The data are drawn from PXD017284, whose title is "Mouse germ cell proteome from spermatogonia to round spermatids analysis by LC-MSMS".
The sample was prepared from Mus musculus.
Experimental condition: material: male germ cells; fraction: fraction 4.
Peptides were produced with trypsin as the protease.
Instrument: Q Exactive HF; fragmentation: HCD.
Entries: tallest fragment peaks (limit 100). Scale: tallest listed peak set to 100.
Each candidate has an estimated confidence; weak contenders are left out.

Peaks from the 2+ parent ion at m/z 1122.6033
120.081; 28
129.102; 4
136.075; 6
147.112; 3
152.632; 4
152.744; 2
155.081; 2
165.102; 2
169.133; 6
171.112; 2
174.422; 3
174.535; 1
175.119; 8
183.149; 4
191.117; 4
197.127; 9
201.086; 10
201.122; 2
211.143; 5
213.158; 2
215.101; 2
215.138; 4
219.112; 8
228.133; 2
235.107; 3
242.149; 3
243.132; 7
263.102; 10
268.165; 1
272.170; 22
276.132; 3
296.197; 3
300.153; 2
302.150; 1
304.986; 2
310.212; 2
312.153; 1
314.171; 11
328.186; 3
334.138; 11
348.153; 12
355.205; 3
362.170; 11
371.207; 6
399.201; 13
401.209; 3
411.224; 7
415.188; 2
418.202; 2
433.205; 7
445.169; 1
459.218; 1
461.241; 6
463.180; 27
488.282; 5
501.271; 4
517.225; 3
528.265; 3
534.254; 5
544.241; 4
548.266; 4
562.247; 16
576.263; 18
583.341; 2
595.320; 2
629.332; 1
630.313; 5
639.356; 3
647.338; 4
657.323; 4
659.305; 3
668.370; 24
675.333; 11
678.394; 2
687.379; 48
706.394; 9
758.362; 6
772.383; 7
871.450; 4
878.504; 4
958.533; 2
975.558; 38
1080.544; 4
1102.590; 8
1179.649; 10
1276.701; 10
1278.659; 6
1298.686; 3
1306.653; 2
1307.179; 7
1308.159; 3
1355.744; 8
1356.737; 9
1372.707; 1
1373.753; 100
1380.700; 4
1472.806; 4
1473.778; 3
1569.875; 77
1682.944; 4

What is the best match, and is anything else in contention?
VDFAELPVPPGFPPIPGLEPR, probability 99%

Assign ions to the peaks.
120.081 imm(F)
155.081 internal-PG
169.133 internal-PV-28
171.112 internal-GL
175.119 y1
183.149 internal-LP-28
191.117 internal-FA-28
197.127 internal-PV
201.086 internal-AE
211.143 internal-LP
215.101 b2
215.138 internal-EL-28
219.112 internal-FA
235.107 internal-DF-28
243.132 internal-EL
263.102 internal-DF
268.165 internal-IPG
272.170 y2
300.153 internal-GLE
302.150 internal-PGF
310.212 internal-LPV
314.171 internal-AEL
334.138 internal-DFA
348.153 internal-FAE
362.170 b3
399.201 internal-PPGF
401.209 y3
411.224 internal-AELP
433.205 b4
463.180 internal-DFAE
534.254 a5
544.241 b5-18
562.247 b5
595.320 internal-PVPPGF
647.338 a6
657.323 b6-18
668.370 y6
675.333 b6
687.379 y13^2+
772.383 b7
871.450 b8
878.504 y8
958.533 y9-17
975.558 y9
1179.649 y11
1276.701 y12
1355.744 y13-18
1356.737 y13-17
1373.753 y13
1472.806 y14
1569.875 y15
1682.944 y16

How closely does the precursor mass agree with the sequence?
Expected m/z 1122.6068; deviation -3.1 ppm.

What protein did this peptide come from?
Coiled-coil and C2 domain-containing protein 1B (Cc2d1b, Q8BRN9), residues 432 to 452.

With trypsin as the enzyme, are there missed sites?
No site was missed.

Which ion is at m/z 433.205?
m/z 433.205 is due to b4, that is, the first 4 residues (VDFA), charge 1+.